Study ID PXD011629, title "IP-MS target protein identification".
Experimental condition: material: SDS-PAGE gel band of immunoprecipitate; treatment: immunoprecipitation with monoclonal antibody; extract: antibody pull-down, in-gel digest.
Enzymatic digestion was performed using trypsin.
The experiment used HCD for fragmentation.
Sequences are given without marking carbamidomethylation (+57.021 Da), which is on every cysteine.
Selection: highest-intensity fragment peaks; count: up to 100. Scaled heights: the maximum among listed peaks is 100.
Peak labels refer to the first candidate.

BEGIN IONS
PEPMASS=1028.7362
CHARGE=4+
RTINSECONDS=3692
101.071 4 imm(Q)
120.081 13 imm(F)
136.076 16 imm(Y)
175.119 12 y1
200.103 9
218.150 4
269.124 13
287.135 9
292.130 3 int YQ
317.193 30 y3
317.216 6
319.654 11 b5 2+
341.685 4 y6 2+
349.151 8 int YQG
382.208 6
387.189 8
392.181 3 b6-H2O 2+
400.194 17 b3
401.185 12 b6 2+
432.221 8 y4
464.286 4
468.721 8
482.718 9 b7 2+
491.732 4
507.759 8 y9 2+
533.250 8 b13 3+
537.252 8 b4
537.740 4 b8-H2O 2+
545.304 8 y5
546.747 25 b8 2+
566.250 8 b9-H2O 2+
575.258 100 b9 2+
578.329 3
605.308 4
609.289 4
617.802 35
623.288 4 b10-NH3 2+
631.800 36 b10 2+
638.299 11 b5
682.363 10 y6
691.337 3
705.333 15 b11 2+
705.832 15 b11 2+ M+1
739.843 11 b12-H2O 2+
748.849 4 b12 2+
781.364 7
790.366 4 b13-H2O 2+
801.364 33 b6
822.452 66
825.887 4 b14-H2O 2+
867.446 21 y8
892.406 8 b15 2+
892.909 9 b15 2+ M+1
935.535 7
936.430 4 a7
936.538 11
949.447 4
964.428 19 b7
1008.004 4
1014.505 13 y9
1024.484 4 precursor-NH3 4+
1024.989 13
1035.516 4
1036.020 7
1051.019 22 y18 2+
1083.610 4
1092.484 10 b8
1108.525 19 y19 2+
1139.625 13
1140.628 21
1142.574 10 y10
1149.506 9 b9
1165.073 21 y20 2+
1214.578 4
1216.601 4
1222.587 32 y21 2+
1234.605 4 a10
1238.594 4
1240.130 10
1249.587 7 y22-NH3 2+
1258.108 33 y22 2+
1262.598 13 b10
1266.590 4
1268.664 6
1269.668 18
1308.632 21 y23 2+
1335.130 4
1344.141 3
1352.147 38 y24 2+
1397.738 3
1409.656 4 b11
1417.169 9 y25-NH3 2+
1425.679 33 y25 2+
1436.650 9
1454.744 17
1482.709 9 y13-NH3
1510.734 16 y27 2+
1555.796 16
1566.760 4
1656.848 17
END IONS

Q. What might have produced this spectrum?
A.
1) RQDHTYYQGLFSTADLDSMLRNEEVQFGQHLDAAR: 99%